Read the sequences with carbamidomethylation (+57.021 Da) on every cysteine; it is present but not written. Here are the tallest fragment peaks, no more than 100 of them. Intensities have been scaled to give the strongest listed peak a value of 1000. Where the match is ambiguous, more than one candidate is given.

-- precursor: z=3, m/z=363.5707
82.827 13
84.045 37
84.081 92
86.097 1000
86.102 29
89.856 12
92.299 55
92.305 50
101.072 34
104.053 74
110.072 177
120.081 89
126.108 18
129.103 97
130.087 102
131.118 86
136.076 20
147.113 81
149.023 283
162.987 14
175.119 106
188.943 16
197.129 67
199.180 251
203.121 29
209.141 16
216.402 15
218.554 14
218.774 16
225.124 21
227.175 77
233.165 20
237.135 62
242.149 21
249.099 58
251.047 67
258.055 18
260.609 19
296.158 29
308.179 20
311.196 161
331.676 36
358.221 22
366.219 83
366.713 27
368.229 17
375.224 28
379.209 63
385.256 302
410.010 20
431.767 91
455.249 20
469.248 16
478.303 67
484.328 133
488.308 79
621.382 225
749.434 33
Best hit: LLLQHVPLR
Estimated confidence: 99%
Chemical formula: C51H89N15O11
Calculated mass: 1087.6866 Da
Precursor error: +3.4 ppm
Matched intensity: 64%
Bond coverage: 7 of 8
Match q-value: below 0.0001
Source protein: Testis-expressed protein 10 (Tex10, Q3URQ0)
Position in protein: 865-873
Observed mass: 1087.690 Da
Residues whose order the peaks leave open: P7-L8
What each peak is: 84.045: imm(Q-NH3); 86.097: imm(L/I); 101.072: imm(Q); 110.072: imm(H); 175.119: y1; 197.129: VP internal; 199.180: a2; 209.141: HV-CO internal; 227.175: b2; 237.135: HV internal; 242.149: LQ internal; 311.196: y5 2+; 366.713: y6-NH3 2+; 368.229: y3-NH3; 375.224: y6 2+; 379.209: LQH internal; 385.256: y3; 431.767: y7 2+; 484.328: y4; 488.308: y8 2+; 621.382: y5; 749.434: y6

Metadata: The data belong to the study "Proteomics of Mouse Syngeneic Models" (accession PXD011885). Sample source (organism): Mus musculus. Recorded for this sample: strain: MC38; tumor type: colorectal cancer; extract: membrane-enriched fraction. Proteolysis: trypsin. How were the spectra acquired? On Q Exactive, using HCD.